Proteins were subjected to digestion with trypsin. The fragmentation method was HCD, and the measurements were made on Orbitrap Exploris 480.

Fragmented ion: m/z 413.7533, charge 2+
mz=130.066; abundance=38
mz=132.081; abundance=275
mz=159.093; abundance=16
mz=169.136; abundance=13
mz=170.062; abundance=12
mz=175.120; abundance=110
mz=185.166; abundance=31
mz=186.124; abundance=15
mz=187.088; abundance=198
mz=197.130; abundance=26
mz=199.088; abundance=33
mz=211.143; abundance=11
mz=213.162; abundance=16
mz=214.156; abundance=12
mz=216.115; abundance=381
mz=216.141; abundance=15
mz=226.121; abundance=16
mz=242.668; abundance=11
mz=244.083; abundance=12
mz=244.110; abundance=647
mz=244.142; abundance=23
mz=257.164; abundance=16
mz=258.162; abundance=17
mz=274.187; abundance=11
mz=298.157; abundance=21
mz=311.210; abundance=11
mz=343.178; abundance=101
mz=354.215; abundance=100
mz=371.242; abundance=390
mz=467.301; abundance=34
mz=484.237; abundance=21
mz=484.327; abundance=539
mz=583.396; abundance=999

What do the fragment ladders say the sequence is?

The 2+ precursor at m/z 413.7533 corresponds to a neutral mass of 825.492 Da.

y series, read from the C-terminus, beginning at water plus a proton (19.018):
y1 175.120: +156.102 = R
y2 274.187: +99.067 = V
y3 371.242: +97.055 = P
y4 484.327: +113.085 = L/I
y5 583.396: +99.069 = V
End of the y ladder to MH+: 243.10 = a gap that could be D + K, or D + Q, or E + N, or G + W

The b series is read from the N-terminus and starts from a proton (1.007):
b2 244.110: +243.103 = a gap that could be D + K, or D + Q, or E + N, or G + W
b3 343.178: +99.068 = V

Result: [243.103 Da]VLPVR, incomplete where a mass is shown. Each L may be isoleucine.

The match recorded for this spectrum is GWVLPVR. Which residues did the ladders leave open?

Gap 243.103 -> GW (243.101)
Peptide mass: 825.486 Da (calculated).

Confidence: 98%
Peaks accounted for: 159.093 (imm(W)) | 169.136 (int. PV-28) | 175.120 (y1) | 185.166 (int. VL-28) | 197.130 (int. PV) | 213.162 (int. VL) | 216.115 (a2) | 242.668 (y4^2) | 244.110 (b2) | 257.164 (y2-17) | 274.187 (y2) | 343.178 (b3) | 354.215 (y3-17) | 371.242 (y3) | 467.301 (y4-17) | 484.327 (y4) | 583.396 (y5)